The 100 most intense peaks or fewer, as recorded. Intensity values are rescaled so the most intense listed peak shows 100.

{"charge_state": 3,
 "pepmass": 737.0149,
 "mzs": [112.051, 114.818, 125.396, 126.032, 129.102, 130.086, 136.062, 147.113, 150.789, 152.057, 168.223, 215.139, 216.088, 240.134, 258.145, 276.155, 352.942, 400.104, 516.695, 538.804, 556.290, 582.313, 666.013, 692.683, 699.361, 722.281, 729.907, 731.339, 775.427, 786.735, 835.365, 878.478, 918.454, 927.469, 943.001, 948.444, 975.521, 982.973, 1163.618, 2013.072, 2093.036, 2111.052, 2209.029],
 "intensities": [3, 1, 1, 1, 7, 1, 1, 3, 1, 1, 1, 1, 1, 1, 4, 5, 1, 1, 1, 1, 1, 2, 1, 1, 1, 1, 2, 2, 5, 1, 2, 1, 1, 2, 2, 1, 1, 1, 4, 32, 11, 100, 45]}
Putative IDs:
1. KES(+79.97)EVS(+79.97)LLSTSIKEIEEK (secure)
Molecular formula: C88H155N21O40P2
Theoretical neutral mass: 2208.0215 Da
Precursor error: +0.6 ppm
Bond coverage: 6 of 17
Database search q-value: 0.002
Organism: Exaiptasia diaphana
Precursor neutral mass: 2208.023 Da
Residues the ladder does not order: K1-E2, S3-L8, T10-I12, K13-E16
Fragment ions: 2209.029: p | 129.102: y1-H2O | 276.155: y2 | 775.427: y6 | 258.145: b2 | 1163.618: y10 | 147.113: y1 | 835.365: b7-H3PO4 | 729.907: y13-H3PO4^2+ | 582.313: y10^2+ | 927.469: y16-H3PO4^2+ | 731.339: p-NH3^3+ | 240.134: b2-H2O | 982.973: b17-H3PO4^2+ | 918.454: b16-H3PO4^2+ | 722.281: b6-H3PO4 | 948.444: b8-H3PO4 | 538.804: y9^2+ | 130.086: y1-NH3

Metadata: Taxon: Exaiptasia diaphana. Experimental condition: material: whole anemones; extract: TiO2 phosphopeptide enrichment after high pH fractionation. enzyme=trypsin. The peak lists were processed by MaxQuant, which moves fragments of known charge to their 1+ m/z.